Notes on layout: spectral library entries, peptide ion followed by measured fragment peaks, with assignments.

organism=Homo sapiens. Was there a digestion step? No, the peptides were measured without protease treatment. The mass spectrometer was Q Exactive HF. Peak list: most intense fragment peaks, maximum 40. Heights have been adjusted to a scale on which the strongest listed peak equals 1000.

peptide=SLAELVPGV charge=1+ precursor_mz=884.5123
<peaks>
70.066  649 "imm. P"
72.081  181 "imm. V"
84.045  80 "imm. E-H2O"
84.081  122
86.097  442 "imm. L/I"
110.072  78
129.102  145
155.081  157 "int(PG)"
173.128  114 "a2"
185.128  86 "int(LA)"
185.165  62 "int(LV-CO)"
201.087  414 "int(AE)"
201.123  296 "b2"
213.159  64 "int(LV)"
243.133  132 "int(EL)"
254.150  156 "y3-H2O"
255.169  87
269.149  75
269.186  66
272.160  1000 "b3"
282.180  124
300.189  93
314.171  666 "int(LAE)"
355.198  68
371.229  137 "y4"
373.207  98 "a4"
382.233  77
383.192  723 "b4-H2O"
385.244  98
401.202  785 "b4"
425.237  62
455.250  152
468.280  80
469.267  122
482.259  93
486.291  237 "a5"
496.276  284 "b5-H2O"
500.267  82
514.286  271 "b5"
568.336  78
</peaks>
ID confidence: 95%